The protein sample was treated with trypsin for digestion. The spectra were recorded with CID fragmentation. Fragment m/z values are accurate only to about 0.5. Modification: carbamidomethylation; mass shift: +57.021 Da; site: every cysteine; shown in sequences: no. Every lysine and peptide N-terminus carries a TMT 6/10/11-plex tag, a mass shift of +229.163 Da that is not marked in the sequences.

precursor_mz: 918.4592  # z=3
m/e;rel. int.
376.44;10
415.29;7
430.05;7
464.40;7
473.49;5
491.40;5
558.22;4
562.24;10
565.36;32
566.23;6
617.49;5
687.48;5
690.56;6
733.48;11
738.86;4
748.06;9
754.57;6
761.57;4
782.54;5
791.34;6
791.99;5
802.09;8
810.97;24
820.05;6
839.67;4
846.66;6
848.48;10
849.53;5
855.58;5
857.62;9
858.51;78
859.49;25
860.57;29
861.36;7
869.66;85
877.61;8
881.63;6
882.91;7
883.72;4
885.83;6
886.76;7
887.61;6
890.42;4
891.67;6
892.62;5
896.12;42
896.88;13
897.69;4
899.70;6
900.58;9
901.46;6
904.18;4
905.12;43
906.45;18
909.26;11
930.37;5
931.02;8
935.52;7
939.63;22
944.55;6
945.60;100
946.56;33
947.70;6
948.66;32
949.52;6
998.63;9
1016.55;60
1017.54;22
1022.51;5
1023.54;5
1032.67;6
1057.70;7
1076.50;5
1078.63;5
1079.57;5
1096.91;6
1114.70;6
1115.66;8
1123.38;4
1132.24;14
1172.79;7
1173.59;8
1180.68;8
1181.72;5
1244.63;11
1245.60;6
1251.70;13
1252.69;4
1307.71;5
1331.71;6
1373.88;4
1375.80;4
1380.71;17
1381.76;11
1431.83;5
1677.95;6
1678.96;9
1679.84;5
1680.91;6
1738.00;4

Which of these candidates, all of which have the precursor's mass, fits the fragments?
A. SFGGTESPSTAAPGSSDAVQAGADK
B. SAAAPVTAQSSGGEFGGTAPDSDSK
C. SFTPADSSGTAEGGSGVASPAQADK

SFTPADSSGTAEGGSGVASPAQADK, choice C.

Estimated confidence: 99%
Annotation: 376.44 [y1]; 491.40 [y2]; 690.56 [y4]; 761.57 [y5]; 858.51 [y6]; 945.60 [y7]; 1016.55 [y8]; 1115.66 [y9]; 1172.79 [y10]; 1373.88 [y13]; 687.48 [y13++]; 464.40 [b2]; 565.36 [b3]; 733.48 [b5]; 848.48 [b6]; 935.52 [b7]; 1022.51 [b8]; 1251.70 [b11]; 1380.71 [b12]; 748.06 [b14++]; 820.05 [b16++]; 1738.00 [b17]; 869.66 [b17++]; 905.12 [b18++]; 948.66 [b19++]; 1032.67 [b21++]; 1132.24 [b23++]; 998.63 [y8-H2O]; 857.62 [y17-H2O++]; 810.97 [b16-H2O++]; 860.57 [b17-H2O++]; 896.12 [b18-H2O++]; 939.63 [b19-H2O++]; 1023.54 [b21-H2O++]; 566.23 [b3 M+1]; 849.53 [b6 M+1]; 859.49 [y6 M+1]; 946.56 [y7 M+1]; 1017.54 [y8 M+1]; 1252.69 [b11 M+1]; 1381.76 [b12 M+1]